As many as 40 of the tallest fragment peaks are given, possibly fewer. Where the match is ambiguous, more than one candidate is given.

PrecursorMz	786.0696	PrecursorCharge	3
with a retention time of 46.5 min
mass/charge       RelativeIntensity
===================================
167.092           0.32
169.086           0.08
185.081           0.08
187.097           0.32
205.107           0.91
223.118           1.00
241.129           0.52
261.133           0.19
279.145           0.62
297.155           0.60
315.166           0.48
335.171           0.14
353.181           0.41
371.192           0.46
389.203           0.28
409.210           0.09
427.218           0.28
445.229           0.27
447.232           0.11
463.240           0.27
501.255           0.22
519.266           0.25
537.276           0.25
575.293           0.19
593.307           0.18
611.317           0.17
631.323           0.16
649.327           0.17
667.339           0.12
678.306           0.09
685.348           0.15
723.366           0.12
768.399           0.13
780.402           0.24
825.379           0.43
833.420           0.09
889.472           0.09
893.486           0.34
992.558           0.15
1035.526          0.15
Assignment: KYQEEFPINNTVINNYNKK (0.90)
Mods: none | Formula: C106H162N28O33 | Theoretical neutral mass: 2355.1859 Da | Intensity explained: 17% | Backbone bonds with an ion: 7 of 18 | Protein match: Lysine-rich membrane-associated PHISTb protein (PF3D7_0532400, Q8I3F0) | Taxon: Plasmodium falciparum | Observed mass: 2355.187 Da | Order not shown by the fragments: K1-E5, P7-I8, N10-T11, N14-K19
Assigned peaks: b9++ at 575.293, y5-NH3 at 649.327, b5 at 678.306, b12-H2O++ at 723.366, y6 at 780.402, b6 at 825.379, y7 at 893.486, y8 at 992.558, b8 at 1035.526

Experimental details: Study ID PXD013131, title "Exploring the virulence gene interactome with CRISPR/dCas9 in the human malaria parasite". This sample is of Plasmodium falciparum 3D7 origin. Experimental condition: strain: 3D7. Proteins were digested with trypsin. Fragmentation: HCD; instrument: Q Exactive HF-X.